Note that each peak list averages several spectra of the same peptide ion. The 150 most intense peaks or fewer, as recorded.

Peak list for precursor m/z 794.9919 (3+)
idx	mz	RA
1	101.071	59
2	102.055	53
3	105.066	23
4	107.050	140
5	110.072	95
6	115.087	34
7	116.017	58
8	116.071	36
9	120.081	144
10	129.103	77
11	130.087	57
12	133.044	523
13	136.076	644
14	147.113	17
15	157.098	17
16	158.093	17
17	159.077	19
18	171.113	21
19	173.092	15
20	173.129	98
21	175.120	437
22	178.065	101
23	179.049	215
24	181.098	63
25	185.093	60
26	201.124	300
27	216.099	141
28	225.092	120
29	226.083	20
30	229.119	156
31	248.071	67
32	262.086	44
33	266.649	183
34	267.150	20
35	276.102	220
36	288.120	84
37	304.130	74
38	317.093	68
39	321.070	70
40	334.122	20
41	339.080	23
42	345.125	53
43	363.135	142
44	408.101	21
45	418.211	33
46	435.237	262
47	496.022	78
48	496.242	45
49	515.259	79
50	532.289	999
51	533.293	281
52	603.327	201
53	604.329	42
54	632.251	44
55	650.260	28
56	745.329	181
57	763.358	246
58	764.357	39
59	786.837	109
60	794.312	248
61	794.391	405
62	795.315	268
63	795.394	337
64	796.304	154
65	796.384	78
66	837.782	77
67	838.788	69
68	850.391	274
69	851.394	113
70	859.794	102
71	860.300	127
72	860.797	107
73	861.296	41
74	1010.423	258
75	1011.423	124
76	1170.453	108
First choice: SQM(+15.99)WTITGEYC(+57.02)C(+57.02)SC(+57.02)APPYR (99%)
Modified residues: oxidation on M3, carbamidomethylation on C11, carbamidomethylation on C12 and carbamidomethylation on C14
Theoretical neutral mass: 2381.9537 Da
Explained intensity: 54%
Ions assigned:
175.120  y1
435.237  y3
532.289  y4
266.649  y4++
603.327  y5
850.391  y7
1010.423  y8
1170.453  y9
216.099  b2
363.135  b3
650.260  b5
158.093  y1-NH3
418.211  y3-NH3
515.259  y4-NH3
345.125  b3-H2O
632.251  b5-H2O
159.077  internal TG
248.071  internal C(+57.02)S
276.102  internal QM(+15.99)
288.120  internal TGE
321.070  internal C(+57.02)C(+57.02)
334.122  internal M(+15.99)W
408.101  internal C(+57.02)C(+57.02)S
101.071  imm(Q)
102.055  imm(E)
133.044  imm(C(cam))
136.076  imm(Y)
267.150  y4++ isotope
533.293  y4 isotope
604.329  y5 isotope
851.394  y7 isotope
1011.423  y8 isotope

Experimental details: Material from Homo sapiens was analysed. Fragmentation | HCD.